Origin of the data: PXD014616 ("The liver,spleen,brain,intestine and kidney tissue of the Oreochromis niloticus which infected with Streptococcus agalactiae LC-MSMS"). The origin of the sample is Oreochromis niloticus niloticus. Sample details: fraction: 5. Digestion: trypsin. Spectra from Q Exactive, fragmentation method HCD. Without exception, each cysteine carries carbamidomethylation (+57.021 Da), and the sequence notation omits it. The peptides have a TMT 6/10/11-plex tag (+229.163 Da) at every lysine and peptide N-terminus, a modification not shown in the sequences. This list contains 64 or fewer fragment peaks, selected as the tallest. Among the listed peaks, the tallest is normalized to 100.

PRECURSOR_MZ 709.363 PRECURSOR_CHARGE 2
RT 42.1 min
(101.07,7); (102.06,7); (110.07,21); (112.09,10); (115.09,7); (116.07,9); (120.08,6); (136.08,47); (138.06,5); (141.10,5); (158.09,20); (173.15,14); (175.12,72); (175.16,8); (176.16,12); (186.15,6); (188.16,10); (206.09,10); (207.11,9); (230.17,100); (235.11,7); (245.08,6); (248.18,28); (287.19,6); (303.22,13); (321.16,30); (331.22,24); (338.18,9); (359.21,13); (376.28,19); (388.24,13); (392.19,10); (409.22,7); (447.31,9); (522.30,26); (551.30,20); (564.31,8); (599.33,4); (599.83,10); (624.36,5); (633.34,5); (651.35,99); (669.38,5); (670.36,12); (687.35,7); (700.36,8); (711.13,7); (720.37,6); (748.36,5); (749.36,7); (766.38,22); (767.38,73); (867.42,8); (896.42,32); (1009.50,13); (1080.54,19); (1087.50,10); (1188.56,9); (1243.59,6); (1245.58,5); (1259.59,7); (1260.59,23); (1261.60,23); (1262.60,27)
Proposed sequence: TGYTN[+0.9840]ELAYR
Match confidence: 0.99
Chemical formula: C60[13C]4H97N14[15N]O21
Theoretical neutral mass: 1416.7088 Da
Cleavages seen: 9 of 9
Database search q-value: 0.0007
Observed mass: 1416.711 Da
Order not fixed by the main ion series: none
Ions assigned:
102.06: imm E
112.09: imm R-NH3
136.08: imm Y
158.09: y1-NH3
175.12: y1
207.11: int AY-CO
230.17: cleaved tag
235.11: int AY
245.08: int N[+0.9840]E
303.22: a1
321.16: y2-NH3
331.22: b1
338.18: y2
388.24: b2
392.19: y3-NH3
409.22: y3
522.30: y4
551.30: b3
633.34: y5-H2O
651.35: y5
700.36: prec-H2O 2+
748.36: y6-H2O
766.38: y6
767.38: b5
867.42: y7
896.42: b6
1009.50: b7
1080.54: b8
1087.50: y9